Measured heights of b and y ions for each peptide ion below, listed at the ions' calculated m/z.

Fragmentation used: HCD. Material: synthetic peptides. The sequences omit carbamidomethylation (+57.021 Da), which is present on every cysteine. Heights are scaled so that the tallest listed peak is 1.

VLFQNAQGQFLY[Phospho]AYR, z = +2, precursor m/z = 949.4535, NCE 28
> 175.119 0.14 "y1+"
> 213.160 0.36 "b2+"
> 338.182 0.13 "y2+"
> 360.228 0.11 "b3+"
> 409.219 0.28 "y3+"
> 488.287 0.08 "b4+"
> 602.330 0.08 "b5+"
> 613.274 0.02 "y9++"
> 652.249 0.34 "y4+"
> 673.367 0.12 "b6+"
> 705.814 0.01 "y11++"
> 765.333 0.26 "y5+"
> 769.843 0.05 "y12++"
> 801.425 0.02 "b7+"
> 843.377 0.11 "y13++"
> 858.447 0.02 "b8+"
> 912.402 0.42 "y6+"
> 986.505 0.02 "b9+"
> 1040.460 0.04 "y7+"
> 1097.482 1.00 "y8+"
> 1133.574 0.02 "b10+"
> 1225.540 0.06 "y9+"
> 1296.577 0.40 "y10+"
> 1410.620 0.38 "y11+"
> 1685.747 0.06 "y13+"

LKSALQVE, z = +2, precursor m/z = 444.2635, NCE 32
> 148.060 1.00 "y1+"
> 242.186 0.11 "b2+"
> 247.129 0.45 "y2+"
> 257.173 0.05 "b5++"
> 321.203 0.07 "b6++"
> 329.218 0.03 "b3+"
> 375.187 0.03 "y3+"
> 400.255 0.08 "b4+"
> 513.340 0.16 "b5+"
> 641.398 0.35 "b6+"
> 740.466 0.04 "b7+"
> 774.436 0.06 "y7+"

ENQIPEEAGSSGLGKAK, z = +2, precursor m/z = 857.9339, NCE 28
> 218.150 0.02 "y2+"
> 244.093 0.04 "b2+"
> 372.151 0.50 "b3+"
> 403.266 0.02 "y4+"
> 485.235 0.21 "b4+"
> 615.820 0.13 "y13++"
> 660.404 0.01 "y7+"
> 672.362 0.04 "y14++"
> 736.391 0.02 "y15++"
> 747.436 0.02 "y8+"
> 793.413 0.02 "y16++"
> 804.457 0.05 "y9+"
> 875.495 0.05 "y10+"
> 1004.537 0.03 "y11+"
> 1133.580 0.02 "y12+"
> 1230.632 1.00 "y13+"
> 1343.717 0.04 "y14+"

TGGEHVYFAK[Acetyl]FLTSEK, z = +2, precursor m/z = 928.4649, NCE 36
> 147.113 0.30 "y1+"
> 159.076 0.05 "b2+"
> 216.098 0.09 "b3+"
> 276.155 0.16 "y2+"
> 363.187 0.37 "y3+"
> 482.199 1.00 "b5+"
> 577.319 0.30 "y5+"
> 581.268 0.80 "b6+"
> 724.388 0.23 "y6+"
> 744.331 0.34 "b7+"
> 891.400 0.30 "b8+"
> 894.493 0.05 "y7+"
> 962.437 0.32 "b9+"
> 965.530 0.17 "y8+"
> 1112.599 0.18 "y9+"
> 1132.542 0.51 "b10+"
> 1275.662 0.34 "y10+"
> 1279.611 0.17 "b11+"